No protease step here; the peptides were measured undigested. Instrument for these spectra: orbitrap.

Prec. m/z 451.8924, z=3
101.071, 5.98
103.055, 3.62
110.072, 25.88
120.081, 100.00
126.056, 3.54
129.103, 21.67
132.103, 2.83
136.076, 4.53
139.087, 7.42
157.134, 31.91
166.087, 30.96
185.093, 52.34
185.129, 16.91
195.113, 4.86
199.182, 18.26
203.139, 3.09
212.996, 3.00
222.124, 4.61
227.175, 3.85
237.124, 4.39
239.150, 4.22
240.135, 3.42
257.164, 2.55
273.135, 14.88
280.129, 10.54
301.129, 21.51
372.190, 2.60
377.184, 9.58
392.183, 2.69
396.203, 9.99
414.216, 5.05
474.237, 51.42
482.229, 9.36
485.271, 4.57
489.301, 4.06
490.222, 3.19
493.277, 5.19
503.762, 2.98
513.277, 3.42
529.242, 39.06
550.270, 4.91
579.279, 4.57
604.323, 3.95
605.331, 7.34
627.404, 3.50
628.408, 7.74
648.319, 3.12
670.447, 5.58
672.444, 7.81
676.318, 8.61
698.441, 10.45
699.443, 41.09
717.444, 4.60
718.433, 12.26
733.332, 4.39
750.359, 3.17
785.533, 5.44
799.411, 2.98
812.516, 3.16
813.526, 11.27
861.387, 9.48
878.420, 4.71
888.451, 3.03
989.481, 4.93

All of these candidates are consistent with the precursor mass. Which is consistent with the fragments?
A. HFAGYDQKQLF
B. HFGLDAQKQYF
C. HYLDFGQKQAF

Choice C, HYLDFGQKQAF.

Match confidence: near certain
Peaks accounted for:
mz,ion
120.081,F immonium
529.242,b4
166.087,y1
110.072,H immonium
301.129,b2
273.135,a2
396.203,b3-H2O
861.387,b7
676.318,b5
101.071,Q immonium
493.277,y4
414.216,b3
989.481,b8
550.270,b9-H2O++
136.076,Y immonium
733.332,b6
237.124,y2
648.319,a5
392.183,int YLD